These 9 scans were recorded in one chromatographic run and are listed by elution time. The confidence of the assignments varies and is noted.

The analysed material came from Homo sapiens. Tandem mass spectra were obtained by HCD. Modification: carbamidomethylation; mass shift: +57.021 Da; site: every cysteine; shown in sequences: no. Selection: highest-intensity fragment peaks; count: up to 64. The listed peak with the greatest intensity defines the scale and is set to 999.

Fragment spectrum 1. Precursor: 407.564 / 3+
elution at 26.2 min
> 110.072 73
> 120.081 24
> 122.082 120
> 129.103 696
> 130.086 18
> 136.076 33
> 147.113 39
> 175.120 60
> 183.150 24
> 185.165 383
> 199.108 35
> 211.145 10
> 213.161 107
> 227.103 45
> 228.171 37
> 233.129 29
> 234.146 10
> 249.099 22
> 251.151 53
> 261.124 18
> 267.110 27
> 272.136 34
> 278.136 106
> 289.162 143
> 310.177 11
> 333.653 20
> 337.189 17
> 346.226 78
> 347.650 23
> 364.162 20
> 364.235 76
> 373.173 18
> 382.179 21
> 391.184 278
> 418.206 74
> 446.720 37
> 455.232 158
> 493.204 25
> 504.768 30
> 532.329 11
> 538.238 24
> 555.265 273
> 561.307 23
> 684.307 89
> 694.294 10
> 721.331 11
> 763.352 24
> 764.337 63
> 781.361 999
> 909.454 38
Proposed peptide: VLVKPEHENR
Reliability: very high
Next best: none found
PTMs: none; Backbone bonds with an ion: 9 of 9; From protein: Phosphatidylinositol 3,4,5-trisphosphate 5-phosphatase 2 (INPPL1, O15357); Position in protein: 512-521; Observed mass: 1219.670 Da; Stretches of unproven order: none
Explained peaks: 110.072 [immonium H] | 175.120 [y1] | 185.165 [a2] | 199.108 [internal PE-CO] | 213.161 [b2] | 227.103 [internal PE] | 228.171 [internal VK] | 249.099 [internal EH-H2O] | 267.110 [internal EH] | 272.136 [y2-NH3] | 278.136 [y4²⁺] | 289.162 [y2] | 333.653 [y5-H2O²⁺] | 364.162 [internal PEH] | 382.179 [y6-H2O²⁺] | 391.184 [y6²⁺] | 418.206 [y3] | 446.720 [y7-NH3²⁺] | 455.232 [y7²⁺] | 493.204 [internal PEHE] | 504.768 [y8²⁺] | 538.238 [y4-NH3] | 555.265 [y4] | 561.307 [y9²⁺] | 684.307 [y5] | 763.352 [y6-H2O] | 764.337 [y6-NH3] | 781.361 [y6] | 909.454 [y7]

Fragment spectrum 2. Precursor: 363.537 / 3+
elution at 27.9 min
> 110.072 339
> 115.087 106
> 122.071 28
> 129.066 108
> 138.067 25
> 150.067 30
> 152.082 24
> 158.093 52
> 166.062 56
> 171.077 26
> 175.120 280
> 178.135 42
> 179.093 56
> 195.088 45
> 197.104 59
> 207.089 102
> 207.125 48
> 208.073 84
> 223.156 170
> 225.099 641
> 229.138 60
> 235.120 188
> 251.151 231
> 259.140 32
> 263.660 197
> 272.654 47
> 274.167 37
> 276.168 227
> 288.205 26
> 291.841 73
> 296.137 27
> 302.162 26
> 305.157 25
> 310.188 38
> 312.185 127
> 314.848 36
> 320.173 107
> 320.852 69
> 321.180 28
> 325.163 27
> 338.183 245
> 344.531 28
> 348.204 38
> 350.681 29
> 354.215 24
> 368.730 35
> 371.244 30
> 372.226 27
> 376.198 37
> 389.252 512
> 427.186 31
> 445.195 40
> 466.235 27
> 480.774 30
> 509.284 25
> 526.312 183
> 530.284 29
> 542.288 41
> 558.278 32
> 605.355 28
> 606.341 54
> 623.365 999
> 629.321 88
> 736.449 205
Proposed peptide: GASHLPHLTR
Reliability: very high
Next best: none found
PTMs: none; Backbone bonds with an ion: 9 of 9; From protein: Phosphatidylinositol 3,4,5-trisphosphate 5-phosphatase 2 (INPPL1, O15357); Position in protein: 200-209; Observed mass: 1087.589 Da; Stretches of unproven order: none
Explained peaks: 110.072 [immonium H] | 129.066 [b2] | 158.093 [y1-NH3] | 175.120 [y1] | 197.104 [internal SH-CO] | 207.089 [internal SH-H2O] | 207.125 [internal PH-CO] | 223.156 [internal HL-CO] | 225.099 [internal SH] | 235.120 [internal PH] | 251.151 [internal HL] | 259.140 [y2-NH3] | 263.660 [y4²⁺] | 276.168 [y2] | 291.841 [y7³⁺] | 296.137 [internal ASH] | 312.185 [y5²⁺] | 320.173 [internal SHL-H2O] | 320.852 [y8³⁺] | 338.183 [internal SHL] | 344.531 [y9³⁺] | 348.204 [internal HLP] | 350.681 [b7²⁺] | 368.730 [y6²⁺] | 371.244 [y3-H2O] | 372.226 [y3-NH3] | 389.252 [y3] | 480.774 [y8²⁺] | 509.284 [y4-NH3] | 526.312 [y4] | 605.355 [y5-H2O] | 606.341 [y5-NH3] | 623.365 [y5] | 736.449 [y6]

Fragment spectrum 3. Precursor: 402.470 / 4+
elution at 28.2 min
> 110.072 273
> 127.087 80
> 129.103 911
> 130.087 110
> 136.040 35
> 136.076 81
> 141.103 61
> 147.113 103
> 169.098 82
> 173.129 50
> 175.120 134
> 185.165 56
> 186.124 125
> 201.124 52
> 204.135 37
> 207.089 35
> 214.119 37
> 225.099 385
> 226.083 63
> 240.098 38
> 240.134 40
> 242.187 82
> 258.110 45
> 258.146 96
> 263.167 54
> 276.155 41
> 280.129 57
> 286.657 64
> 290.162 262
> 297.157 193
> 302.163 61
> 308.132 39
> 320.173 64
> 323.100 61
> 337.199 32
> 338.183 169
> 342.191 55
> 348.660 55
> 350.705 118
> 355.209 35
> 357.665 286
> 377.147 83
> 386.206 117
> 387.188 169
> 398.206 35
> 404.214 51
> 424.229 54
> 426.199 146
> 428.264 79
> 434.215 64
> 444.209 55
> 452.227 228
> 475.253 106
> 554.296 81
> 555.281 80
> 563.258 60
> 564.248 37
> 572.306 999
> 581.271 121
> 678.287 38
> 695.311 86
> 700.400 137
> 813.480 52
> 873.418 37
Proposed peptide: HSLNENVLKPAQEK
Reliability: very high
Next best: none found
PTMs: none; Backbone bonds with an ion: 12 of 13; From protein: ADP-ribosylation factor GTPase-activating protein 1 (ARFGAP1, Q8N6T3); Position in protein: 245-258; Observed mass: 1605.851 Da; Stretches of unproven order: H1-S2
Explained peaks: 110.072 [immonium H] | 129.103 [y1-H2O] | 130.087 [y1-NH3] | 141.103 [internal PA-CO] | 147.113 [y1] | 169.098 [internal PA] | 173.129 [internal SL-CO] | 186.124 [internal NV-CO] | 201.124 [internal SL] | 207.089 [b2-H2O] | 214.119 [internal NV] | 225.099 [b2] | 240.098 [internal QE-H2O] | 242.187 [internal LK] | 258.110 [internal QE] | 258.146 [y2-H2O] | 276.155 [y2] | 286.657 [y5²⁺] | 297.157 [internal PAQ] | 320.173 [b3-H2O] | 338.183 [b3] | 342.191 [y6-NH3²⁺] | 350.705 [y6²⁺] | 386.206 [y3-H2O] | 387.188 [y3-NH3] | 404.214 [y3] | 424.229 [a4] | 426.199 [internal PAQE] | 434.215 [b4-H2O] | 444.209 [internal SLNE] | 452.227 [b4] | 475.253 [y4] | 554.296 [y5-H2O] | 555.281 [y5-NH3] | 563.258 [b5-H2O] | 564.248 [b5-NH3] | 572.306 [y5] | 581.271 [b5] | 678.287 [b6-NH3] | 695.311 [b6] | 700.400 [y6] | 813.480 [y7]

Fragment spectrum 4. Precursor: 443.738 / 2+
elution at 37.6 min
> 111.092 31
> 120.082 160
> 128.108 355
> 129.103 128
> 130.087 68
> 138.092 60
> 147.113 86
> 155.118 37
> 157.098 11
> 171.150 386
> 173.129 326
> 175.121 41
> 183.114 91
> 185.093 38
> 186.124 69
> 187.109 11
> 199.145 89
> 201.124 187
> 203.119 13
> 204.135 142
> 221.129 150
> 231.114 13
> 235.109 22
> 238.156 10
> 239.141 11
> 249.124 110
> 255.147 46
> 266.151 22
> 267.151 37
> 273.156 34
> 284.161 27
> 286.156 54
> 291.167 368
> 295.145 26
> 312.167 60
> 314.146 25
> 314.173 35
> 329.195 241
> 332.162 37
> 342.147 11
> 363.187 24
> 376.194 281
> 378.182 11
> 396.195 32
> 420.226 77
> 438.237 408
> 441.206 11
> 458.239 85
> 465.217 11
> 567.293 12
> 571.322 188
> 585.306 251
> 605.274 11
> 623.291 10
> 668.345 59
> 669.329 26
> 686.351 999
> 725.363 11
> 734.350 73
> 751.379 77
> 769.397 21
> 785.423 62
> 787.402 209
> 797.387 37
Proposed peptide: VTTFFSGK
Reliability: very high
Next best: none found
PTMs: none; Backbone bonds with an ion: 7 of 7; From protein: ADP-ribosylation factor GTPase-activating protein 1 (ARFGAP1, Q8N6T3); Position in protein: 290-297; Observed mass: 885.461 Da; Stretches of unproven order: none
Explained peaks: 120.082 [immonium F] | 129.103 [y1-H2O] | 130.087 [y1-NH3] | 147.113 [y1] | 173.129 [a2] | 183.114 [b2-H2O] | 186.124 [y2-H2O] | 187.109 [y2-NH3] | 201.124 [b2] | 204.135 [y2] | 221.129 [internal TF-CO] | 231.114 [internal TF-H2O] | 235.109 [internal FS] | 249.124 [internal TF] | 267.151 [internal FF-CO] | 273.156 [y3-H2O] | 284.161 [b3-H2O] | 291.167 [y3] | 295.145 [internal FF] | 378.182 [internal TFF-H2O] | 396.195 [internal TFF] | 420.226 [y4-H2O] | 438.237 [y4] | 567.293 [y5-H2O] | 585.306 [y5] | 668.345 [y6-H2O] | 669.329 [y6-NH3] | 686.351 [y6] | 769.397 [y7-H2O] | 787.402 [y7]

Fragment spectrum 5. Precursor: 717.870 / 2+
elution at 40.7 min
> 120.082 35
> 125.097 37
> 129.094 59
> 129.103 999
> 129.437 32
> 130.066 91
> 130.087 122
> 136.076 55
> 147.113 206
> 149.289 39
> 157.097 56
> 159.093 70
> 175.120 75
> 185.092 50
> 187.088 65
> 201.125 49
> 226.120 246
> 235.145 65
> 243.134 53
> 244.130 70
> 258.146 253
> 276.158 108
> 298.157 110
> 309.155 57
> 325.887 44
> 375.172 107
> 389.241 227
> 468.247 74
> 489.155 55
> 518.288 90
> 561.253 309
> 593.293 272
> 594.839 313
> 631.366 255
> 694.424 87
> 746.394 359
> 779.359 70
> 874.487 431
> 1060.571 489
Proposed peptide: MDKWKDIELEK
Reliability: very high
Next best: none found
PTMs: none; Backbone bonds with an ion: 9 of 10; From protein: ADP-ribosylation factor GTPase-activating protein 1 (ARFGAP1, Q8N6T3); Position in protein: 64-74; Observed mass: 1433.725 Da; Stretches of unproven order: M1-D2
Explained peaks: 129.103 [y1-H2O] | 130.087 [y1-NH3] | 147.113 [y1] | 159.093 [immonium W] | 243.134 [internal IE] | 244.130 [internal DK] | 258.146 [y2-H2O] | 276.158 [y2] | 375.172 [b3] | 389.241 [y3] | 518.288 [y4] | 561.253 [b4] | 594.839 [y9²⁺] | 631.366 [y5] | 746.394 [y6] | 874.487 [y7] | 1060.571 [y8]

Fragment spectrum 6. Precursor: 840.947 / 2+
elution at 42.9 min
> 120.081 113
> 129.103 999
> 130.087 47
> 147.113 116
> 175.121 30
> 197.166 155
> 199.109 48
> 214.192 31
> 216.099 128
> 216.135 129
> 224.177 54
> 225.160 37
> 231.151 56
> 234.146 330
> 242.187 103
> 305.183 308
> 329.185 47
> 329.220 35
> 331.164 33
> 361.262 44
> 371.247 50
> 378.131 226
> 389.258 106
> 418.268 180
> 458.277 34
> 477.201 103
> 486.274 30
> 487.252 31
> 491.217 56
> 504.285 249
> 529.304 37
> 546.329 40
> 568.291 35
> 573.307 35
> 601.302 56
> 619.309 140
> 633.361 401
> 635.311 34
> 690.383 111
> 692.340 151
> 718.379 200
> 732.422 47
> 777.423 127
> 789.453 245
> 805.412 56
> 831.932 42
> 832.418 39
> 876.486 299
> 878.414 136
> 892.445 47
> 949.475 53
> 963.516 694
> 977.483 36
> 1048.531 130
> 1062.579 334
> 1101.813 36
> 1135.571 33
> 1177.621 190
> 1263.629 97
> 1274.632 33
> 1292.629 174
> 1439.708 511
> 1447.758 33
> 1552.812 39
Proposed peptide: KIFDDVSSGVSQLASK
Reliability: very high
Next best: none found
PTMs: none; Backbone bonds with an ion: 15 of 15; From protein: ADP-ribosylation factor GTPase-activating protein 1 (ARFGAP1, Q8N6T3); Position in protein: 263-278; Observed mass: 1679.879 Da; Stretches of unproven order: none
Explained peaks: 120.081 [immonium F] | 129.103 [y1-H2O] | 130.087 [y1-NH3] | 147.113 [y1] | 214.192 [a2] | 216.099 [internal SQ] | 216.135 [y2-H2O] | 224.177 [b2-H2O] | 225.160 [b2-NH3] | 234.146 [y2] | 242.187 [b2] | 305.183 [y3] | 329.185 [internal SQL] | 331.164 [internal VSSG] | 361.262 [a3] | 371.247 [b3-H2O] | 378.131 [internal FDD] | 389.258 [b3] | 418.268 [y4] | 477.201 [internal FDDV] | 486.274 [b4-H2O] | 487.252 [b4-NH3] | 491.217 [internal IFDD] | 504.285 [b4] | 529.304 [y5-NH3] | 546.329 [y5] | 568.291 [b11²⁺] | 601.302 [b5-H2O] | 619.309 [b5] | 633.361 [y6] | 690.383 [a6] | 718.379 [b6] | 732.422 [y7] | 777.423 [a7] | 789.453 [y8] | 805.412 [b7] | 831.932 [parent-H2O²⁺] | 876.486 [y9] | 892.445 [b8] | 949.475 [b9] | 963.516 [y10] | 1048.531 [b10] | 1062.579 [y11] | 1135.571 [b11] | 1177.621 [y12] | 1263.629 [b12] | 1274.632 [y13-H2O] | 1292.629 [y13] | 1439.708 [y14] | 1447.758 [b14] | 1552.812 [y15]

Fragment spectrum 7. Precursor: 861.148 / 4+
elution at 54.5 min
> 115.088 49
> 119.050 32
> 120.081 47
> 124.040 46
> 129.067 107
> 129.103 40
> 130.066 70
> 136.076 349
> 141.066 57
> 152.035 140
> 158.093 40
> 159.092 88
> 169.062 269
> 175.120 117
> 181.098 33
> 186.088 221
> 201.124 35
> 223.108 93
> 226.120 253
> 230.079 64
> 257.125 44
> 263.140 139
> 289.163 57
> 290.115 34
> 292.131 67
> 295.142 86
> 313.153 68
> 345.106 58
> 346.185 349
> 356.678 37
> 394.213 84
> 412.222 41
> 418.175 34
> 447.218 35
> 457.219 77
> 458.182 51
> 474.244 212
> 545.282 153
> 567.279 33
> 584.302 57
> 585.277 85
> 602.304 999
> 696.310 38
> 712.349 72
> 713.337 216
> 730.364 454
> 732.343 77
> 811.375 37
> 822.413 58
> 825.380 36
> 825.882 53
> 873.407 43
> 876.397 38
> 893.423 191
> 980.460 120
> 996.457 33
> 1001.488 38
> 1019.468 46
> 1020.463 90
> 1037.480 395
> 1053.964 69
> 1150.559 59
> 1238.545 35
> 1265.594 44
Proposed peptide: GQPQSVTASSDKAFEDWLNDDLGSYQGAQGNR
Reliability: high
Next best: none found
PTMs: none; Backbone bonds with an ion: 13 of 31; From protein: ADP-ribosylation factor GTPase-activating protein 1 (ARFGAP1, Q8N6T3); Position in protein: 151-182; Observed mass: 3440.563 Da; Stretches of unproven order: G1-Q2, P3-D20
Explained peaks: 120.081 [immonium F] | 129.067 [internal GA] | 136.076 [immonium Y] | 158.093 [a2] | 159.092 [immonium W] | 169.062 [b2-NH3] | 175.120 [y1] | 186.088 [b2] | 201.124 [internal VT] | 226.120 [internal QP] | 230.079 [internal ND] | 257.125 [internal QGA] | 289.163 [y2] | 292.131 [internal YQ] | 295.142 [internal PQS-H2O] | 313.153 [internal PQS] | 345.106 [internal NDD] | 346.185 [y3] | 412.222 [internal PQSV] | 447.218 [y8²⁺] | 457.219 [y4-NH3] | 474.244 [y4] | 545.282 [y5] | 585.277 [y6-NH3] | 602.304 [y6] | 713.337 [y7-NH3] | 730.364 [y7] | 876.397 [y8-NH3] | 893.423 [y8] | 980.460 [y9] | 1020.463 [y10-NH3] | 1037.480 [y10] | 1150.559 [y11] | 1265.594 [y12]

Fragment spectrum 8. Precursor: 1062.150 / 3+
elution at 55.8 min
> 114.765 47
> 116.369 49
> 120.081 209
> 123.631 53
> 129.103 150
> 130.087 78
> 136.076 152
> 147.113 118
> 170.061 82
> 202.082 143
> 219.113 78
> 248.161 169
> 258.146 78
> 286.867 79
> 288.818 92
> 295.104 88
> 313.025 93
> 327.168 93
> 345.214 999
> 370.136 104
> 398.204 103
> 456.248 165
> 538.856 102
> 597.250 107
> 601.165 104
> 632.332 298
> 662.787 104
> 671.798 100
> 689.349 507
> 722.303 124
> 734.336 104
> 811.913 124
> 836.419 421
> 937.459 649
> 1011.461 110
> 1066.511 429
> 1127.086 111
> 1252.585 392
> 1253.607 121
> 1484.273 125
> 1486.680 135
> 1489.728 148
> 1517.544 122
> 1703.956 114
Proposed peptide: QNSGLDHFQNSNIDQSFWETFGSAEPTK
Reliability: high
Next best: none found
PTMs: none; Backbone bonds with an ion: 11 of 27; From protein: ADP-ribosylation factor GTPase-activating protein 1 (ARFGAP1, Q8N6T3); Position in protein: 312-339; Observed mass: 3183.428 Da; Stretches of unproven order: Q1-N12, I13-Q15, S16-F17, S23-E25
Explained peaks: 120.081 [immonium F] | 129.103 [y1-H2O] | 130.087 [y1-NH3] | 147.113 [y1] | 202.082 [internal NS] | 248.161 [y2] | 258.146 [internal SGL] | 345.214 [y3] | 370.136 [b4-NH3] | 456.248 [y4-H2O] | 632.332 [y6] | 662.787 [b12-H2O²⁺] | 671.798 [b12²⁺] | 689.349 [y7] | 734.336 [b7-H2O] | 836.419 [y8] | 937.459 [y9] | 1066.511 [y10] | 1252.585 [y11] | 1486.680 [y13]

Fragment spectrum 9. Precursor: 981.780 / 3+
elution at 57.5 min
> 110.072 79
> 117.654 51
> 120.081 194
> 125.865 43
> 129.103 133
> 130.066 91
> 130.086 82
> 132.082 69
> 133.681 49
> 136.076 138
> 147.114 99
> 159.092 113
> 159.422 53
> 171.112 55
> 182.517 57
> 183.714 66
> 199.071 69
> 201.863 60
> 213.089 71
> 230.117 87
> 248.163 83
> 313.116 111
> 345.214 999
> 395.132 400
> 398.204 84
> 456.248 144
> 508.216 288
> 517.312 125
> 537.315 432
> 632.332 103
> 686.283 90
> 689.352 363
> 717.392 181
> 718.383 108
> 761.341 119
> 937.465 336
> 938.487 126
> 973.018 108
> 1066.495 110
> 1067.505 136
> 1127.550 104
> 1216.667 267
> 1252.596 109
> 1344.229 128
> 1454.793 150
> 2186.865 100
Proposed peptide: SGLDHFQNSNIDQSFWETFGSAEPTK isolated at M+1
Reliability: very low
Next best: SGLDHFQN(+0.98)SNIDQSFWETFGSAEPTK, very low; SGLDHFQNSN(+0.98)IDQSFWETFGSAEPTK, very low; SGLDHFQNSNIDQ(+0.98)SFWETFGSAEPTK, very low
Observed mass: 2942.318 Da (M+1 peak)
Explained peaks, assuming the first: 110.072 [immonium H] | 120.081 [immonium F] | 129.103 [y1-H2O] | 130.086 [y1-NH3] | 147.114 [y1] | 159.092 [immonium W] | 171.112 [internal GL] | 248.163 [y2] | 345.214 [y3] | 456.248 [y4-H2O] | 632.332 [y6] | 689.352 [y7] | 937.465 [y9] | 1066.495 [y10] | 1067.505 [y10 iso1] | 1252.596 [y11]